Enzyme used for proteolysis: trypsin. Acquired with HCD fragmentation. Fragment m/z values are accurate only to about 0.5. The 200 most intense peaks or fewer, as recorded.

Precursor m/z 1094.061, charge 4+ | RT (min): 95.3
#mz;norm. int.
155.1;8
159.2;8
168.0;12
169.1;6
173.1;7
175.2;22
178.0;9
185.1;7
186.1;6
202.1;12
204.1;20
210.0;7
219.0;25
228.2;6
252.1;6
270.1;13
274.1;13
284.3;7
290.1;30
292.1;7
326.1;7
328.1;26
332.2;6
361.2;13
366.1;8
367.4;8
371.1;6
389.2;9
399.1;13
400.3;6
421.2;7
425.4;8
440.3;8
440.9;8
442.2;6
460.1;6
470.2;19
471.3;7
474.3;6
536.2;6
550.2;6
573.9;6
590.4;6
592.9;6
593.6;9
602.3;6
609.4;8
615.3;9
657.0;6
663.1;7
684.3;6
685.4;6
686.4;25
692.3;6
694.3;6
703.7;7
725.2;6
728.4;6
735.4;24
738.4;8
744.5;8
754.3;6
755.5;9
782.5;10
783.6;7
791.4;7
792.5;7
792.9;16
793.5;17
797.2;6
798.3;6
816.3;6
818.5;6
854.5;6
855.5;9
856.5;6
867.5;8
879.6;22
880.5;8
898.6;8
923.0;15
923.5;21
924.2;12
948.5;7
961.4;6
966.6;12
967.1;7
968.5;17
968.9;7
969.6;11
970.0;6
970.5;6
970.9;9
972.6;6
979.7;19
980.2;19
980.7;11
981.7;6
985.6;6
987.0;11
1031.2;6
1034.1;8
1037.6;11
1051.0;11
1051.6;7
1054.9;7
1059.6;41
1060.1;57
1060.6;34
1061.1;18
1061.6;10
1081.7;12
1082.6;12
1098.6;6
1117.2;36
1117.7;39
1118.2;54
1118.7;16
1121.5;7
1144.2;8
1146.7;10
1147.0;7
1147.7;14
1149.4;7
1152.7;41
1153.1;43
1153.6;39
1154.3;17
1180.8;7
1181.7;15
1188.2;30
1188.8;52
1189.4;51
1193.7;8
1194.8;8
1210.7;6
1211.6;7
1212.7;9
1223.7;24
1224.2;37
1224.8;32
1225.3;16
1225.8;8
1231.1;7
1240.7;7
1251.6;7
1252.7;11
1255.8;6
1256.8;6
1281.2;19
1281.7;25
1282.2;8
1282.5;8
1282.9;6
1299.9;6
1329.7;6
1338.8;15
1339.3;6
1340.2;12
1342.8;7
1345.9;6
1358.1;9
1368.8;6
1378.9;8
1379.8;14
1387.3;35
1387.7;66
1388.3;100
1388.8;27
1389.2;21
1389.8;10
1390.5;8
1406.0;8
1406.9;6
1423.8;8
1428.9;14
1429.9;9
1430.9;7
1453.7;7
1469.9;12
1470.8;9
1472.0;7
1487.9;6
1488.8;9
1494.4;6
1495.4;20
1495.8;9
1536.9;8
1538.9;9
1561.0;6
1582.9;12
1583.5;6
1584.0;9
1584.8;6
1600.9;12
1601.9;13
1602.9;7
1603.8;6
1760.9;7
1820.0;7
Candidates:
1. AM[Oxidation]AVLTDHPYASLTLPDDAAADC[Carbamidomethyl]LFLRPGQPGLPPFLLHR [high, 99%]
Modifications: oxidation on M2 and carbamidomethylation on C23; Molecular formula: C198H306N52O56S2; Cleavages seen: 22 of 39; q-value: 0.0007; Neutral mass: 4372.215 Da
Labelled peaks: 175.2 is y1 | 425.4 is y3 | 685.4 is y5 | 782.5 is y6 | 879.6 is y7 | 440.3 is y7^2 | 1146.7 is y10 | 1428.9 is y13 | 923.0 is y16^2 | 979.7 is y17^2 | 1059.6 is y18^2 | 1117.2 is y19^2 | 1153.1 is y20^2 | 1188.2 is y21^2 | 1223.7 is y22^2 | 1281.7 is y23^2 | 1387.3 is y25^2 | 1494.4 is y27^2 | 219.0 is b2 | 290.1 is b3 | 389.2 is b4 | 855.5 is b8 | 1487.9 is b14 | 744.5 is b14^2 | 1600.9 is b15 | 361.2 is a4 | 1338.8 is b25^2 or y24^2 | 856.5 is b8 13C | 880.5 is y7 13C | 1429.9 is y13 13C | 1601.9 is b15 13C